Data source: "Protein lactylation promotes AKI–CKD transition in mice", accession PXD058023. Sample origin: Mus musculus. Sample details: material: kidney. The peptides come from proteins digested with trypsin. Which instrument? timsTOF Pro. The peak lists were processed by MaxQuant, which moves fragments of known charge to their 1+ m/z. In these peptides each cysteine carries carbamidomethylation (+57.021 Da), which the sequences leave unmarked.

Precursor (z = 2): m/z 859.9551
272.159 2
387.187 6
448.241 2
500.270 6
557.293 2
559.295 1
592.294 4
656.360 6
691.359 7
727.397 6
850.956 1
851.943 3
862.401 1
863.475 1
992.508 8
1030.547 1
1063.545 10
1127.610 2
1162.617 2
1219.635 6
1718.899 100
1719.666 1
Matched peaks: 448.24 (y4+), 592.29 (y6+ +GS), 691.36 (y7+ +V), 992.51 (y10+ +MGI), 1063.55 (y11+ +A), 1162.62 (y12+ +V), 1219.64 (y13+ +G), 272.16 (b2+ +K(lac)A), 387.19 (b3+ +D), 500.27 (b4+ +I), 557.29 (b5+ +G), 656.36 (b6+ +V), 727.40 (b7+ +A), 1127.61 (b11+), 1718.90 (precursor+)
Peptide matches:
1) K(lac)ADIGVAMGIVGSDVSK, probability 90%
Modifications: lactylation on K1; Monoisotopic mass: 1717.8920 Da; Mass error: +2.1 ppm; Share of listed intensity explained: 95%; Bonds covered: 9 of 16; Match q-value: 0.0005; From protein: Sodium/potassium-transporting ATPase subunit alpha-1 (Atp1a1, Q8VDN2); Order not fixed by the main ion series: K1-A2, M8-I10, G12-S13, D14-K17